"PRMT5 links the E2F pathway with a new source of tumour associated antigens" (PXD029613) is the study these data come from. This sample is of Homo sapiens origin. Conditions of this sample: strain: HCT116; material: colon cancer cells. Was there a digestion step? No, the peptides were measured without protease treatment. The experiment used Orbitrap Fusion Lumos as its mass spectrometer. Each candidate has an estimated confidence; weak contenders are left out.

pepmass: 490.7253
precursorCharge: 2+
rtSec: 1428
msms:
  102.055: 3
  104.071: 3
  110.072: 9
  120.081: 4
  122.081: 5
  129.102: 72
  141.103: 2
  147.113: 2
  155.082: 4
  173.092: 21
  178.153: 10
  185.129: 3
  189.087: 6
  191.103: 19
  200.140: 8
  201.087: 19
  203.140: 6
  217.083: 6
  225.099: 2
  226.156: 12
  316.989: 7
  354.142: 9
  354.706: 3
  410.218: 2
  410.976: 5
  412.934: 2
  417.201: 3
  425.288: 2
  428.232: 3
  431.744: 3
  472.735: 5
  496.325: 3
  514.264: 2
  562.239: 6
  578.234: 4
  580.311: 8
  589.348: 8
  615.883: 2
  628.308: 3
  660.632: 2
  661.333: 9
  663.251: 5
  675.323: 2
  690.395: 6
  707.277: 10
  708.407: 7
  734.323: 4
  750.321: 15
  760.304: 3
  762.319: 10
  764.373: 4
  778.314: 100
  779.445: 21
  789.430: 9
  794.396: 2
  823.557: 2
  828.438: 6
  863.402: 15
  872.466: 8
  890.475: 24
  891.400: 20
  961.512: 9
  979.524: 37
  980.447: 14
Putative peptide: SESHHEALA, confident
PTMs: none
Mass error: +0.1 ppm
Explained intensity: 36%
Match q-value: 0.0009
Observed mass: 979.436 Da
Fragment ions:
102.055: Imm-E
110.072: Imm-H
185.129: y2-H2O
189.087: a2
203.140: y2
217.083: b2
354.142: b6++
578.234: b5
707.277: b6
750.321: a7
760.304: b7-H2O
764.373: y7
778.314: b7
863.402: a8
891.400: b8
980.447: precursor